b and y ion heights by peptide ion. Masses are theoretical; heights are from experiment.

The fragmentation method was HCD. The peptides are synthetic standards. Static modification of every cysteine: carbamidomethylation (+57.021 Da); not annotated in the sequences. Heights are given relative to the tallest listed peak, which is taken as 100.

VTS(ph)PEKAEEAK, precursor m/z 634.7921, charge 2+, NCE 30
147.113 29 y1
201.123 17 b2
218.150 77 y2
347.193 10 y3
368.122 23 b3
451.235 51 y8++
476.235 7 y4
526.221 6 b9++
534.734 41 y9++
547.272 25 y5
585.258 18 y10++
594.217 8 b5
675.367 32 y6
722.312 8 b6
793.349 5 b7
804.410 4 y7
901.463 100 y8
922.392 11 b8
1051.434 36 b9
1068.461 10 y9
1122.471 14 b10

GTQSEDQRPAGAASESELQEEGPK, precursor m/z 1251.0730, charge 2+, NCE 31
244.166 33 y2
301.187 83 y3
430.230 33 y4
559.272 25 y5
687.331 17 y6
800.415 17 y7
902.396 25 b8
942.458 100 y18++
999.972 8 y19++
1016.490 8 y9
1599.750 17 y16

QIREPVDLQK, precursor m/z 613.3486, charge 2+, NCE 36
147.113 20 y1
242.150 7 b2
275.171 6 y2
388.255 9 y3
398.251 4 b3
419.725 4 b7++
503.282 3 y4
527.294 6 b4
699.404 3 y6
723.415 7 b6
838.442 100 b7
951.526 21 b8
1079.584 10 b9

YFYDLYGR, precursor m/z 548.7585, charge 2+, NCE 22
175.119 1 y1
232.140 4 y2
311.139 44 b2
393.693 3 y6++
395.204 10 y3
467.227 3 y7++
474.202 4 b3
508.288 9 y4
589.229 3 b4
623.315 23 y5
702.313 2 b5
786.378 100 y6
933.446 13 y7

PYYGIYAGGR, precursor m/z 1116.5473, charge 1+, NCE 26
175.119 49 y1
232.140 11 y2
261.123 25 b2
289.162 28 y3
360.199 34 y4
424.187 29 b3
481.208 72 b4
523.262 44 y5
594.292 100 b5
693.368 21 y7
757.356 93 b6
828.393 95 b7
856.431 29 y8
885.414 28 b8
942.436 31 b9
1019.495 15 y9

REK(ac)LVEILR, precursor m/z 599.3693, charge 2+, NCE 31
175.119 98 y1
285.174 2 b4++
286.151 7 b2
288.203 5 y2
334.708 9 b5++
399.229 10 b6++
401.287 48 y3
455.771 6 b7++
456.257 3 b3
530.330 6 y4
569.341 15 b4
629.398 8 y5
668.409 20 b5
742.482 10 y6
797.452 100 b6
910.536 63 b7
912.588 19 y7
1023.620 69 b8
1041.630 33 y8

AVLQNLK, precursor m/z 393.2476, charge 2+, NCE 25
147.113 2 y1
171.113 25 b2
284.197 1 b3
308.195 13 y5++
357.729 4 y6++
374.240 6 y3
502.298 14 y4
615.382 100 y5
714.451 5 y6

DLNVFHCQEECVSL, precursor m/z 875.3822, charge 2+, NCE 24
110.071 6 imm H
132.102 15 y1
219.134 100 y2
229.118 26 b2
318.202 17 y3
343.161 35 b3
442.230 25 b4
478.233 17 y4
572.248 36 b9++
589.298 5 b5
607.276 5 y5
636.769 59 b10++
716.785 98 b11++
726.357 16 b6
736.318 5 y6
766.319 23 b12++
809.835 42 b13++
886.388 7 b7
1014.446 30 b8
1143.489 35 b9
1272.531 59 b10
1308.535 7 y10
1432.562 16 b11
1531.630 6 b12

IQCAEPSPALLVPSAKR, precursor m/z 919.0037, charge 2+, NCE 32
175.119 6 y1
242.150 19 b2
303.214 1 y2
374.251 1 y3
402.181 14 b3
461.283 1 y4
473.218 7 b4
526.335 5 y10++
558.336 43 y5
569.851 1 y11++
602.260 9 b5
618.377 8 y12++
657.404 11 y6
770.488 10 y7
798.432 7 y15++
883.398 1 b8
883.572 4 y8
954.609 1 y9
1051.662 19 y10
1067.519 1 b10
1138.694 7 y11
1235.747 100 y12
1279.672 1 b12
1364.790 10 y13
1435.827 8 y14
1595.857 4 y15